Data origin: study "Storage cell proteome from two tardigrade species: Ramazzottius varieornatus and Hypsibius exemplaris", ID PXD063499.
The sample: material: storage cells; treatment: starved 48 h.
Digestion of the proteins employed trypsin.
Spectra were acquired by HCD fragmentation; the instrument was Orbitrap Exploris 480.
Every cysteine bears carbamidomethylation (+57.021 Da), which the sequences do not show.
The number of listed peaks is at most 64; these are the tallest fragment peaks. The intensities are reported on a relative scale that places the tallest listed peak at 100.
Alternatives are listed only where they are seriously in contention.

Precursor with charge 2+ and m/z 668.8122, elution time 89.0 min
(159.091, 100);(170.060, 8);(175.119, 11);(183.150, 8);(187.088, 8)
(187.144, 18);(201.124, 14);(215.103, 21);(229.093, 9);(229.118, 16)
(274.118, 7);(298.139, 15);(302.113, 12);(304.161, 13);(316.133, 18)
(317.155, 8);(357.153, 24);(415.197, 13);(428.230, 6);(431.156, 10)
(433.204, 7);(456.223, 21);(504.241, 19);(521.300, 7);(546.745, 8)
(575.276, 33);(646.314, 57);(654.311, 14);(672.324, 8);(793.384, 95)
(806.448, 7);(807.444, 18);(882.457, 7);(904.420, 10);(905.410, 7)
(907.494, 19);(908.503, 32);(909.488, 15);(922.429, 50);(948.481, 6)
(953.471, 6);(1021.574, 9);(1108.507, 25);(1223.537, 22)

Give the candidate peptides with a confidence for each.
1. IDWEFAAAEER (confidence 0.99)

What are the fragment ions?
y1: 175.119
y2: 304.161
y3: 433.204
y4: 504.241
y5: 575.276
y6: 646.314
y7: 793.384
y8: 922.429
y9: 1108.507
y10: 1223.537
b2: 229.118
b3: 415.197
b8: 904.420
a2: 201.124
int DW-CO: 274.118
int DW: 302.113
int DWE: 431.156
Imm-W: 159.091

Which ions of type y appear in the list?
y1, y2, y3, y4, y5, y6, y7, y8, y9 and y10.

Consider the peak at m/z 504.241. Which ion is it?
The ion y4 accounts for m/z 504.241: the last 4 residues (AEER), charge 1+.